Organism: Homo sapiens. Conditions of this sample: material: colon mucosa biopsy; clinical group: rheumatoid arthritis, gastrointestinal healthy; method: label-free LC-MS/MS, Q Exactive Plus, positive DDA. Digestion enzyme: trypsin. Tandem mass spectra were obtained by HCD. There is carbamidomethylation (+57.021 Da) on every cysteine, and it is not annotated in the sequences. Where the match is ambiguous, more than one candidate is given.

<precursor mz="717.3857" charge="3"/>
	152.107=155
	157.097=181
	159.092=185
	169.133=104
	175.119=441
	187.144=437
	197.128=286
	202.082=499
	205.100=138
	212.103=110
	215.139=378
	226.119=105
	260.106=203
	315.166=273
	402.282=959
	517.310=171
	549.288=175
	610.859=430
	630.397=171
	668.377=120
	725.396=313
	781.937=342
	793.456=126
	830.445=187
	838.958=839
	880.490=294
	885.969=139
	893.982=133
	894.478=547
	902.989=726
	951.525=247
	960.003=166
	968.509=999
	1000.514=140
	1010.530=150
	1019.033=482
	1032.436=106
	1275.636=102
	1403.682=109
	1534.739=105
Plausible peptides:
- ITMQNLNDRLASYLDKVR [possible, 50%]
- LTMQNLNDRLASYLDKVR [possible, 50%]
The I/L forms fit the peaks equally well.
Identified fragments for the first candidate: 968.509 [y16 2+] | 402.282 [y3] | 838.958 [y14 2+] | 902.989 [y15 2+] | 894.478 [y15-NH3 2+] | 1019.033 [y17 2+] | 175.119 [y1] | 187.144 [a2] | 610.859 [y10 2+] | 215.139 [b2] | 781.937 [y13 2+] | 725.396 [y12 2+] | 880.490 [y7] | 197.128 [b2-H2O] | 951.525 [y8] | 260.106 [int(MQ)] | 830.445 [y14-NH3 2+] | 517.310 [y4] | 630.397 [y5] | 960.003 [y16-NH3 2+] | 1010.530 [y17-NH3 2+] | 893.982 [y15-H2O 2+] | 793.456 [y6] | 668.377 [y11 2+]